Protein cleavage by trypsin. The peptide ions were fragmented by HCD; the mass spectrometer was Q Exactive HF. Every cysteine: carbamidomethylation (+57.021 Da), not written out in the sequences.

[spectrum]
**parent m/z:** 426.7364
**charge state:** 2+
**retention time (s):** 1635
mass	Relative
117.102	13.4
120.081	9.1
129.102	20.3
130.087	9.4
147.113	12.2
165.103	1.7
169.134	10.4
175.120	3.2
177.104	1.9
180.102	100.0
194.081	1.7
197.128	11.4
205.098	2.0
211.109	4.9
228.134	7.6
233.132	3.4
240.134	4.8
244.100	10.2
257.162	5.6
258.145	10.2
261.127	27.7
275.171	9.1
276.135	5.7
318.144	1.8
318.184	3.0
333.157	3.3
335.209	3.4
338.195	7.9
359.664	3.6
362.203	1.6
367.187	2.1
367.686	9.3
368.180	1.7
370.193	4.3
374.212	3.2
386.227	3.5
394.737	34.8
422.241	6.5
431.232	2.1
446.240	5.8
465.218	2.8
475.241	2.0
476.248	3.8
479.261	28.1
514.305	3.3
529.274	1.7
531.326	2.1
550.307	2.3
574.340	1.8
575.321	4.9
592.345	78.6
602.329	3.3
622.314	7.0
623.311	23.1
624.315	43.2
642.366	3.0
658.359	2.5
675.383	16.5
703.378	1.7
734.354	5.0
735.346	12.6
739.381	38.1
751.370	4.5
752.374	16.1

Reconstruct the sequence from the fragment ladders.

Charge 2+ and m/z 426.7364 put the neutral mass of the precursor at 851.458 Da.

Starting from water plus a proton (19.018), the y series reads from the C-terminus:
y1 147.113: +128.095 = K
y2 275.171: +128.058 = Q
y3 422.241: +147.070 = F
y4 479.261: +57.020 = G
y5 592.345: +113.084 = L/I
y6 739.381: +147.036 = M(+15.99)
Remaining mass between the last y ion and MH+: 113.08 = L/I

b series read N-terminus first; origin at a proton (1.007):
b2 261.127: +260.120 = maybe L/I + M(+15.99), or P + Y; order not shown
b3 374.212: +113.085 = L/I
b4 431.232: +57.020 = G
Step from the last b ion to MH+ less water: 403.22 = a stretch of undetermined residues

Peptide: LM(ox)LGFQK | calculated mass: 851.458 Da. Telling L from I takes more than these masses.

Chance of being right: 0.99
Peak annotations:
y_1 +K 147.113
y_2 +Q 275.171
y_3 +F 422.241
y_4 +G 479.261
y_4 2+ 240.134
y_5 +L 592.345
y_6 +M(ox) 739.381
y_6 2+ 370.193
b_2 +LM(ox) 261.127
b_3 +L 374.212
b_4 +G 431.232
y_1-H2O 129.102
y_1-NH3 130.087
y_2-H2O 257.162
y_2-NH3 258.145
y_5-NH3 575.321
y_6-CH4SO 675.383
y_6-CH4SO 2+ 338.195
b_2-CH4SO 197.128
b_5-CH4SO 514.305
a_2 233.132
parent-CH4SO 2+ 394.737
internal-LGF 318.184
internal-GFQ 333.157
internal-LGFQ 446.240
internal-M(ox)LGF 465.218
Imm-F 120.081